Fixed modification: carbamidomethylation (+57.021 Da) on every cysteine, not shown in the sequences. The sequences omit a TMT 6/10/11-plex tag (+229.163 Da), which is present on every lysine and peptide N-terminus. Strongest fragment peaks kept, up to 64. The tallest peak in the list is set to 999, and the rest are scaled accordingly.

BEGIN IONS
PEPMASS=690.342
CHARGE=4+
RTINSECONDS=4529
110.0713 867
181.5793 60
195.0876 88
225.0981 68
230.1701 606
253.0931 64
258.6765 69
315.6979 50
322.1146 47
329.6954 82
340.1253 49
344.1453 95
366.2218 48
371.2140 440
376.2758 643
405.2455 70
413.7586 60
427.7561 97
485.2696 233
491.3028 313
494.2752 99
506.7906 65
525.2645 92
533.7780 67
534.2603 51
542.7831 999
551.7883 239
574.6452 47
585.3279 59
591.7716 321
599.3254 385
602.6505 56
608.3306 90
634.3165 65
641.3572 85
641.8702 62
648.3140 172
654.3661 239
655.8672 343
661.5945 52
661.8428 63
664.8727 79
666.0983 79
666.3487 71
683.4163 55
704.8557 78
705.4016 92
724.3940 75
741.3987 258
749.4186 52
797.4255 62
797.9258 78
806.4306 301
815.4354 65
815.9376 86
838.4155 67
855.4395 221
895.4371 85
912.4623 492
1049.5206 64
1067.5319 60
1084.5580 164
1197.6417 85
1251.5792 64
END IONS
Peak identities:
110.0713  immonium H
195.0876  int. HG
225.0981  int. DH-CO
230.1701  tag ion
253.0931  int. DH
322.1146  int. SDH-H2O
329.6954  b4++
340.1253  int. SDH
344.1453  int. LDD
371.2140  b5-H3PO4++
376.2758  y1
427.7561  b6-H3PO4++
485.2696  b7-H3PO4++
491.3028  y2
525.2645  y7++
534.2603  b7++
542.7831  b8-H3PO4++
591.7716  b8++
599.3254  b9-H3PO4++
641.3572  b4-NH3
648.3140  b9++
654.3661  y3
655.8672  b10-H3PO4++
704.8557  b10++
705.4016  b11-H3PO4++
741.3987  y4
806.4306  b13-H3PO4++
838.4155  y5-NH3
855.4395  y5
895.4371  y6-NH3
912.4623  y6
1049.5206  y7
1084.5580  b8-H3PO4
1197.6417  b9-H3PO4
1251.5792  y9
Top hit: GRTNT(ph)LDDIIVSDHGNSYDK (confidence 98%)
Mods: phosphorylation on T5 | Formula: C108[13C]8H187N30[15N]2O43P | Theoretical neutral mass: 2757.3376 Da | Bond coverage: 13 of 19 | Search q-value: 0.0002 | Protein: Uncharacterized protein (PF3D7_0212500, O96205) | Protein positions: 2809-2828 | Protein's organism: Plasmodium falciparum | Precursor neutral mass: 2757.339 Da | Stretches of unproven order: G1-N4, T5-D7, S12-D13

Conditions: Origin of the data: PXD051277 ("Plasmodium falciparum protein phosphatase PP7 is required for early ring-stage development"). Sampled organism(s): Plasmodium falciparum 3D7. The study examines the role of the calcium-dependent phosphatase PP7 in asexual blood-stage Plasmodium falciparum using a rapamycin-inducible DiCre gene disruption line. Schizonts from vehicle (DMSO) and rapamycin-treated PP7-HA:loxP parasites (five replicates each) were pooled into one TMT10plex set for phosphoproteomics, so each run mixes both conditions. Conditions of this sample: strain: 3D7 DiCre PP7-HA:loxP; material: schizonts (saponin-lysed parasite pellet); medium: RPMI 1640 with Albumax II in human erythrocytes; extract: SMOAC phosphopeptide enrichment, basic reversed-phase fractionation; tmt channels: vehicle (DMSO) vs rapamycin-induced PP7 disruption, 5 each; fraction: fraction 4. The protein sample was treated with trypsin for digestion. The fragmentation method was HCD, and the measurements were made on Orbitrap Eclipse.